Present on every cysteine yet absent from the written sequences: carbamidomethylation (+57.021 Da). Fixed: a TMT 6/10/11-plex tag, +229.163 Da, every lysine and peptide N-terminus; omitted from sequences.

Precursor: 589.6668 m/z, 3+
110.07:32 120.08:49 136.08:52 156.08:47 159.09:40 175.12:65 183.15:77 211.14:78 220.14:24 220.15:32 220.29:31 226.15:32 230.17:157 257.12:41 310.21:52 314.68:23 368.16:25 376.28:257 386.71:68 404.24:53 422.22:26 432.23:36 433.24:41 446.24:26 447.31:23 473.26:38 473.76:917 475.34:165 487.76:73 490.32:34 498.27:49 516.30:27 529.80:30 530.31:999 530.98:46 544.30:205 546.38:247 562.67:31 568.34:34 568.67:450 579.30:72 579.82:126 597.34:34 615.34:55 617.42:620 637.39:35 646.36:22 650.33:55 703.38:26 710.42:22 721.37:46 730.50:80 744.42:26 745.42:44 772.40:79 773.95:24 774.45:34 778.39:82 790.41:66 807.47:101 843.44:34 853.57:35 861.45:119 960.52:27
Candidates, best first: {"SEVTGSAVPLVLQTH": "90%"}
Mods: only the fixed ones | Precursor error: +0.5 ppm | Explained intensity: 15% | Cleavages seen: 11 of 14 | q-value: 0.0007 | Neutral mass: 1765.979 Da | Termini: one end was not made by the enzyme | Order not shown by the fragments: S1-E2, V3-T4, L12-Q13
Assigned peaks: Imm-H at 110.07, y_1 at 156.08, tag ion at 230.17, y_2 at 257.12, y_3-NH3 at 368.16, y_7^2 at 404.24, b_2 at 446.24, y_4 at 498.27, y_5 at 597.34, b_4 at 646.36, b_5 at 703.38, y_6 at 710.42, b_6-H2O at 772.40, b_6 at 790.41, y_7 at 807.47, b_7-H2O at 843.44, b_7 at 861.45, b_8 at 960.52

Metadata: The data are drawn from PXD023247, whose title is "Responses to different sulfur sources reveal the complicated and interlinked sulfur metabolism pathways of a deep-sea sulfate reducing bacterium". Organism: Oceanidesulfovibrio marinus. Sample conditions: run type: fraction series; strain: CS1; material: cells. Digestion: trypsin. Setup: Q Exactive Plus, HCD.